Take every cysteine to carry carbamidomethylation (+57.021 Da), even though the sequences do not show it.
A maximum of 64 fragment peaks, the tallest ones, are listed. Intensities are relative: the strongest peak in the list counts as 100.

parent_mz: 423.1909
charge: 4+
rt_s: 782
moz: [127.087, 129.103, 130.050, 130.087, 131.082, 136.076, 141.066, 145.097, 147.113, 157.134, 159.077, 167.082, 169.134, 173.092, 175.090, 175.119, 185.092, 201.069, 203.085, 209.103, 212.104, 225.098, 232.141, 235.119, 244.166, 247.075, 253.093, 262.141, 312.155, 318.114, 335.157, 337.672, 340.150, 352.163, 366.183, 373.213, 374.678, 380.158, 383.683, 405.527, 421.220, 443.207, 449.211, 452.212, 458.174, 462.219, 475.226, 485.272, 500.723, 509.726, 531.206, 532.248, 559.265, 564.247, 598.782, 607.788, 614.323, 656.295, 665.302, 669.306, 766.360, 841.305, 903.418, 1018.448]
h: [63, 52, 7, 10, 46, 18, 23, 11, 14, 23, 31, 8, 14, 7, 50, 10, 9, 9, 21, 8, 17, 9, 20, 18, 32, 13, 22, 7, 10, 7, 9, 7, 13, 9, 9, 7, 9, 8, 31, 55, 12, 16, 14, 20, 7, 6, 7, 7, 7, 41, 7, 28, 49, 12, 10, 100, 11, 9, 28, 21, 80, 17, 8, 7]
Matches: no reliable match
Measured neutral mass: 1688.734 Da

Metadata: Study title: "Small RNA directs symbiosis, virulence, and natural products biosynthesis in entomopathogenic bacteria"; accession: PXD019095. In terms of species, the sample is from Photorhabdus laumondii. Enzyme: trypsin. Source instrument: Q Exactive.